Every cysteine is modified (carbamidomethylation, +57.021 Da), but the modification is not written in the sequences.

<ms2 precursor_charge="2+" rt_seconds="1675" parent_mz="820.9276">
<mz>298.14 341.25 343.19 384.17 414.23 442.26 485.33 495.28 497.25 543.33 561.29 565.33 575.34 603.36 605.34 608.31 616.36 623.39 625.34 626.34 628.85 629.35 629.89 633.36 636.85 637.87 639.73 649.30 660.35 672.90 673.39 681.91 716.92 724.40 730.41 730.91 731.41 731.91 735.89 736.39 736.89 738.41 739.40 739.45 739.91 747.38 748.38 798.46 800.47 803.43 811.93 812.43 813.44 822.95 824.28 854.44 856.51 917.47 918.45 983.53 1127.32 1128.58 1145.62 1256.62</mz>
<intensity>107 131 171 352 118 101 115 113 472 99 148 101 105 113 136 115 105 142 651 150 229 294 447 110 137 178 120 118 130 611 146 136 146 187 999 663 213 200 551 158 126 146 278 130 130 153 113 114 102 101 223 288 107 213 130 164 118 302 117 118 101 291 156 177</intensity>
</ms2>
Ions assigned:
- 384.17: y(3)
- 497.25: y(4)
- 625.34: y(5)
- 724.40: y(6)
- 1128.58: y(9)
- 1256.62: y(11)
- 628.85: y(11) 2+
- 735.89: y(13) 2+
- 442.26: b(5)
- 660.35: b(7)
- 917.47: b(9)
- 672.90: b(13) 2+
- 730.41: b(14) 2+
- 608.31: y(5)-NH3
- 495.28: b(6)-H2O
- 414.23: a(5)
- 485.33: a(6)
- 811.93: precursor-H2O 2+
- 626.34: y(5) M+1
- 918.45: b(9) M+1
Proposed peptide: AVVDGAFKEVKLSDY
Confidence: 0.99
Next best: none in contention
Modified residues: none
Chemical formula: C75H117N17O24
Calculated monoisotopic mass: 1639.8457 Da
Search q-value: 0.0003
Source protein: Peroxiredoxin-2 (PRDX2, P32119)
Species: Homo sapiens
Neutral mass: 1639.841 Da
Peptide ends: one end was not made by the enzyme
Order not shown by the fragments: A1-V2, V3-D4, K8-E9

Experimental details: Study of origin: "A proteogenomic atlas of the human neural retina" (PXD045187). The sample derives from Homo sapiens. Conditions of this sample: material: neural retina; clinical group: healthy (no visual impairment). Proteolysis: chymotrypsin. Acquisition was done on timsTOF Pro 2. Fragment m/z values are accurate only to about 0.5.